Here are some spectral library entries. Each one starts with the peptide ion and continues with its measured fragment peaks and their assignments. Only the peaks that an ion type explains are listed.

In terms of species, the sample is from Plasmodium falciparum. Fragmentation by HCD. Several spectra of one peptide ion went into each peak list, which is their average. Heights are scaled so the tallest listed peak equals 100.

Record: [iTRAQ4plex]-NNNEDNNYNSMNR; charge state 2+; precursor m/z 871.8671
136.076 21% <imm Y>; 145.109 48% <tag ion>; 175.119 51% <y1>; 184.072 16% <NS-H2O internal>; 202.083 12% <NS internal>
229.094 32% <NN internal>; 230.078 15% <DN internal>; 231.158 18% <a1>; 259.153 75% <b1>; 272.136 23% <y2-NH3>
289.163 27% <y2>; 373.197 30% <b2>; 420.204 13% <y3>; 459.245 15% <a3>; 487.241 43% <b3>
507.237 31% <y4>; 588.287 15% <a4>; 604.253 14% <y5-NH3>; 616.283 35% <b4>; 621.280 29% <y5>
714.286 19% <b5-NH3>; 784.343 27% <y6>; 845.353 21% <b6>; 862.862 18% <p-H2O(2+)>; 863.356 81% <p-NH3(2+)>
898.386 35% <y7>; 942.371 11% <b7-NH3>; 959.396 23% <b7>; 995.401 19% <y8-NH3>; 1012.430 100% <y8>
1122.457 11% <b8>; 1127.457 38% <y9>; 1238.485 14% <y10-H2O>; 1256.497 21% <y10>; 1370.540 17% <y11>
1484.587 20% <y12>
Estimated confidence: high, 99%

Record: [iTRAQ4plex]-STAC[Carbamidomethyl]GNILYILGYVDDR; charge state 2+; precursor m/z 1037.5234
136.076 47% <imm Y>; 145.108 27% <tag ion>; 158.092 11% <y1-NH3>; 175.119 78% <y1>; 204.145 9% <a1>
227.175 4% <IL internal>; 232.141 18% <b1>; 273.119 12% <y2-NH3>; 290.146 83% <y2>; 305.193 8% <a2>
315.178 9% <b2-H2O>; 333.189 21% <b2>; 334.174 5% <LGY internal>; 376.231 14% <a3>; 386.215 11% <b3-H2O>
404.226 28% <b3>; 405.172 9% <y3>; 504.241 10% <y4>; 536.260 20% <a4>; 564.256 20% <b4>
621.278 19% <b5>; 667.304 11% <y5>; 707.326 15% <a6>; 724.325 39% <y6>; 735.320 100% <b6>
820.409 17% <a7>; 837.408 34% <y7>; 848.403 54% <b7>; 950.493 21% <y8>; 961.489 27% <b8>
1113.558 18% <y9>; 1124.550 8% <b9>; 1226.637 17% <y10>
Estimated confidence: high, 99%

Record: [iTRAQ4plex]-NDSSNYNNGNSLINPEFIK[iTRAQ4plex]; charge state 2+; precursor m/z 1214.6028
102.055 9% <imm E>; 136.076 43% <imm Y>; 145.109 29% <tag ion>; 184.072 6% <SN-H2O internal>; 200.140 10% <IN-CO internal>
202.083 10% <SN internal>; 212.104 12% <NP internal>; 227.103 9% <PE internal>; 228.135 17% <IN internal>; 229.094 30% <NN internal>
259.154 27% <b1>; 291.216 100% <y1>; 341.146 8% <NPE internal>; 374.179 19% <b2>; 404.300 46% <y2>
443.198 7% <b3-H2O>; 530.232 7% <b4-H2O>; 548.246 6% <b4>; 551.369 32% <y3>; 644.273 8% <b5-H2O>
662.287 30% <b5>; 777.465 67% <y5>; 797.352 18% <a6>; 825.351 10% <b6>; 891.509 29% <y6>
939.393 19% <b7>; 1004.583 8% <y7>; 1375.761 17% <y11>
Estimated confidence: high, 99%